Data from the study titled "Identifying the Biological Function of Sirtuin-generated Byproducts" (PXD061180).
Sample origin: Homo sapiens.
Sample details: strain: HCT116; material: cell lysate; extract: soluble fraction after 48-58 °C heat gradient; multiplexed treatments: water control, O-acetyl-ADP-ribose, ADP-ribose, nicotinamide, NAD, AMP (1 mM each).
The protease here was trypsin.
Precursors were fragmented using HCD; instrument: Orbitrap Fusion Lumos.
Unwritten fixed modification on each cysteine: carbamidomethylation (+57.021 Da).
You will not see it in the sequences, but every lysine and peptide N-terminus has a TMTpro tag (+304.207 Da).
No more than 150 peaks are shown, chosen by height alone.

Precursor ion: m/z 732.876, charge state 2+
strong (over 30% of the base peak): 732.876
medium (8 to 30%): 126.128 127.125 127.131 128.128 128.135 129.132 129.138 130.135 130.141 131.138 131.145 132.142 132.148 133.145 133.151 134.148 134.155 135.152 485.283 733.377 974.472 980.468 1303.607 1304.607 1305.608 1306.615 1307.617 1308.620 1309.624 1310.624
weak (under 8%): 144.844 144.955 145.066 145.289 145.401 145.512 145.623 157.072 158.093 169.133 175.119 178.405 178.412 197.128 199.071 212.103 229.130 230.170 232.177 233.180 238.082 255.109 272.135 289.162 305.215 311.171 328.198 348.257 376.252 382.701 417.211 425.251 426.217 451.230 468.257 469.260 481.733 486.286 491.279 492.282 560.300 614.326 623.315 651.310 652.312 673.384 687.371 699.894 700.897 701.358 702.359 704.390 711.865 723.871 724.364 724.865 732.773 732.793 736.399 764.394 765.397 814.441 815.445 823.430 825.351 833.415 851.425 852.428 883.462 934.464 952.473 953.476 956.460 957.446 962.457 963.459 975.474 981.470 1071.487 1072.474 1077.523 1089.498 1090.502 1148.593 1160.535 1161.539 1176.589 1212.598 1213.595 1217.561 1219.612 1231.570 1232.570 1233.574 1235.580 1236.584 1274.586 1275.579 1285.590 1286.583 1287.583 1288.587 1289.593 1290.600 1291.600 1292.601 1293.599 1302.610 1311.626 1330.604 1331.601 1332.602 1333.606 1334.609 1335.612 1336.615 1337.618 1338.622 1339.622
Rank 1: ADCISEPVNR
Conf.: firm
Mods: only the fixed ones; Formula: C54[13C]7H102N16[15N]2O21S; Matched intensity: 62%; Bonds covered: 9 of 9; Neutral mass: 1463.737 Da; Order taken from the database: none
Peak assignments: y1 +R (175.119), y2 +N (289.162), y4 +PV (485.283), y5 +E (614.326), y6 +S (701.358), y7 +I (814.441), y8 +C (974.472), y9 +D (1089.498), b1 +A (376.252), b2 +D (491.279), b3 +C (651.310), b4 +I (764.394), b5 +S (851.425), b6 +E (980.468), b7 +P (1077.523), b8 +V (1176.589), y1-NH3 (158.093), y2-NH3 (272.135), y4-NH3 (468.257), y8-H2O (956.460), y8-NH3 (957.446), y9-H2O (1071.487), y9-NH3 (1072.474), b5-H2O (833.415), b6-H2O (962.457), a1 (348.257), a3 (623.315), a4 (736.399), a5 (823.430), a6 (952.473), a8 (1148.593), precursor-H2O^2 (723.871), precursor-NH3^2 (724.364), precursor^2 (732.876), int PVN (311.171), whole tag (305.215), reporter (126.128), reporter (127.125), reporter (127.131), reporter (128.128), reporter (128.135), reporter (129.132), reporter (129.138), reporter (130.135), reporter (130.141), reporter (131.138), reporter (131.145), reporter (132.142), reporter (132.148), reporter (133.145), reporter (133.151), reporter (134.148), reporter (134.155), reporter (135.152), y4-NH3 13C (469.260), y4 13C (486.286), b2 13C (492.282), b3 13C (652.312), y6 13C (702.359), precursor-NH3^2 13C (724.865), precursor^2 13C (733.377), b4 13C (765.397), y7 13C (815.445), b5 13C (852.428), a6 13C (953.476), b6-H2O 13C (963.459), y8 13C (975.474), b6 13C (981.470), y9 13C (1090.502)